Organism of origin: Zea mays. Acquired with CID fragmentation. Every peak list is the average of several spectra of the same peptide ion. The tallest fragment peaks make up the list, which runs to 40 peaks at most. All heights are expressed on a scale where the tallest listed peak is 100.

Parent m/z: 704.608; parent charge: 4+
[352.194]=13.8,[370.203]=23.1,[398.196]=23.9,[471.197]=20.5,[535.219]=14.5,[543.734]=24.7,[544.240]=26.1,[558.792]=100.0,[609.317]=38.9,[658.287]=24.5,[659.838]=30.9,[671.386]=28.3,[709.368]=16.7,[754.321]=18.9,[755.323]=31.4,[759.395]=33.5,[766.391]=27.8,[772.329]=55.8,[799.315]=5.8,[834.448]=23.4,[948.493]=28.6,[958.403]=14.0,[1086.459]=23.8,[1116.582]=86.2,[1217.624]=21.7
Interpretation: QIQQC[Carbamidomethyl]NWQVVNVTTPANYFHVLR
ID confidence: firm, 99%
Other contenders: none found
Mods: carbamidomethylation on C5 | Chemical formula: C126H191N37O35S | Intensity explained: 76% | Bond coverage: 13 of 22 | Order not shown by the fragments: Q1-Q3, Q4-C5, P15-A16, F19-R23
Explained peaks:
352.194	b3-H2O
370.203	b3
558.792	y9^2+
609.317	y10^2+
658.287	b5
659.838	y11^2+
671.386	y5
709.368	y12^2+
754.321	b6-H2O
766.391	y13^2+
772.329	b6
834.448	y6
948.493	y7
958.403	b7
1086.459	b8
1116.582	y9
1217.624	y10